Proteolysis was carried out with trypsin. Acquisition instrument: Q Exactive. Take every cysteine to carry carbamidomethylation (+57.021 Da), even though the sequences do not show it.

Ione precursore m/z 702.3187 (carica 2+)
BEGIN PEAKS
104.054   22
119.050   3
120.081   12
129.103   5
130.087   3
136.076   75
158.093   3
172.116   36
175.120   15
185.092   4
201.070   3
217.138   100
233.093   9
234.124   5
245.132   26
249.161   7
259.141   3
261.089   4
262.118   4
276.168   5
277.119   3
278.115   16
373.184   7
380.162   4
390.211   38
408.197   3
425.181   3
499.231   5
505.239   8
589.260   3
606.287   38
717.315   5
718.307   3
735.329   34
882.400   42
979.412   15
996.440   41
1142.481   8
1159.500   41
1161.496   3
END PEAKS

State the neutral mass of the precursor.
The value is 1402.623 Da, the product of (m/z − 1.00728) and 2.

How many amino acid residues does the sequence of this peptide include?
Residue count: 11.

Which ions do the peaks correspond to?
175.120 -> y1; 276.168 -> y2; 390.211 -> y3; 505.239 -> y4; 606.287 -> y5; 735.329 -> y6; 882.400 -> y7; 996.440 -> y8; 1159.500 -> y9; 245.132 -> b2; 408.197 -> b3; 158.093 -> y1-NH3; 259.141 -> y2-NH3; 373.184 -> y3-NH3; 589.260 -> y5-NH3; 717.315 -> y6-H2O; 718.307 -> y6-NH3; 979.412 -> y8-NH3; 1142.481 -> y9-NH3; 217.138 -> a2; 234.124 -> internal NF-CO; 262.118 -> internal NF; 277.119 -> internal FE; 278.115 -> internal YN; 425.181 -> internal YNF; 104.054 -> imm M; 120.081 -> imm F; 136.076 -> imm Y

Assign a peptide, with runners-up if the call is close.
MLYNFETDNTR (99%)

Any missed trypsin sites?
No missed cleavages.

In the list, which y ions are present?
y1, y2, y3, y4, y5, y6, y7, y8 and y9.

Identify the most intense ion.
m/z 217.138 corresponds to a2, i.e. the first 2 residues (ML), charge 1+, minus CO.